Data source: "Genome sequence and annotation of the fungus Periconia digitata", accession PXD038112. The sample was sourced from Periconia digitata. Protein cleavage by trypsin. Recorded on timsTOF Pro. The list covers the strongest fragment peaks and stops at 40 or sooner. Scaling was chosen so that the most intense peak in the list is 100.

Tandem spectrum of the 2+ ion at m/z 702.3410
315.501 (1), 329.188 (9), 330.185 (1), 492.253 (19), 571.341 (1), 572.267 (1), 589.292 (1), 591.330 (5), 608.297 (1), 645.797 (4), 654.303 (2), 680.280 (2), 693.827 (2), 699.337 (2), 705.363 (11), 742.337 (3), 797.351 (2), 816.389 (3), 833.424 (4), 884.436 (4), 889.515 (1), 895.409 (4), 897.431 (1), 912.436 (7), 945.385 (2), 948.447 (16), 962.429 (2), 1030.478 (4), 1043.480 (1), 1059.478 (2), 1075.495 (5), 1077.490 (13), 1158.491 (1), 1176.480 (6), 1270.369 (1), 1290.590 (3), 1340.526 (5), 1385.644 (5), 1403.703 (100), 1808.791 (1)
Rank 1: LGGVEDQNVYPGR, 0.99
Formula: C60H94N18O21 | Precursor error: -11.8 ppm | Explained intensity: 44% | Backbone bonds with an ion: 8 of 12 | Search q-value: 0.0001 | Protein match: FAD dependent oxidoreductase domain-containing protein (PDIGIT_LOCUS5545, A0A9W4UAU9) | Position in protein: 202-214 | Protein's organism: Periconia digitata | Measured neutral mass: 1402.667 Da | Residues the ladder does not order: G2-V4, P11-R13
Fragment matches:
329.188	y3
492.253	y4
591.330	y5
608.297	y11-H2O++
645.797	y12++
693.827	prec-NH3++
699.337	b7
705.363	y6
816.389	y7-NH3
833.424	y7
884.436	a9
895.409	b9-NH3
912.436	b9
948.447	y8
1059.478	y9-H2O
1075.495	b10
1077.490	y9
1290.590	y12